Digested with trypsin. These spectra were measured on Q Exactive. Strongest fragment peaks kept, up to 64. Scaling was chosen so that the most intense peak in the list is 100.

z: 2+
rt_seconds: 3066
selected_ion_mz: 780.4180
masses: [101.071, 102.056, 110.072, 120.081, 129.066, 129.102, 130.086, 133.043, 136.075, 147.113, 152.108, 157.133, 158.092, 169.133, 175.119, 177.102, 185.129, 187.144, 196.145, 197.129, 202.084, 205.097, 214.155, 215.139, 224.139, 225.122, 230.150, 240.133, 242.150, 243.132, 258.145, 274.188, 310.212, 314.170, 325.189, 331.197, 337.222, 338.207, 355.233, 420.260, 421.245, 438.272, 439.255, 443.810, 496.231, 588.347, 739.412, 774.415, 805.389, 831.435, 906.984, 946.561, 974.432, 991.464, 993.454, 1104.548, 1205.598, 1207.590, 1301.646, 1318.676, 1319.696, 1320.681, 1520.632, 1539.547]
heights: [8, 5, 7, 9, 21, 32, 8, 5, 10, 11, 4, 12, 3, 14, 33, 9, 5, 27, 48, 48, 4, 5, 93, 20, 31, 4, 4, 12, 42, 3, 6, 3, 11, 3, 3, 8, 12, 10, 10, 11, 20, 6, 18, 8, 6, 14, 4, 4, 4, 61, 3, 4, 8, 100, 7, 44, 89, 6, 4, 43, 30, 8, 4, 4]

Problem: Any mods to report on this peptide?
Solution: Yes, the following: carbamidomethylation on C6.

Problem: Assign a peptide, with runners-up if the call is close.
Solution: QIITLC[Carbamidomethyl]GGESNLVR - almost certain, 99%

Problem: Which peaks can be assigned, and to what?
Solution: 175.12 -> y1, 274.19 -> y2, 588.35 -> y5, 774.42 -> y7, 831.44 -> y8, 991.46 -> y9, 496.23 -> y9²⁺, 1104.55 -> y10, 1205.60 -> y11, 1318.68 -> y12, 242.15 -> b2, 355.23 -> b3, 158.09 -> y1-NH3, 974.43 -> y9-NH3, 1301.65 -> y12-NH3, 224.14 -> b2-H2O, 225.12 -> b2-NH3, 337.22 -> b3-H2O, 338.21 -> b3-NH3, 438.27 -> b4-H2O, 439.26 -> b4-NH3, 101.07 -> a1, 214.16 -> a2, 187.14 -> int IT-CO, 197.13 -> int IT-H2O, 202.08 -> int SN, 215.14 -> int IT, 102.06 -> immonium E, 133.04 -> immonium C(cam)

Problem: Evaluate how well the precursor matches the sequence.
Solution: The m/z should be 780.4141 in theory, so the error is +4.9 ppm.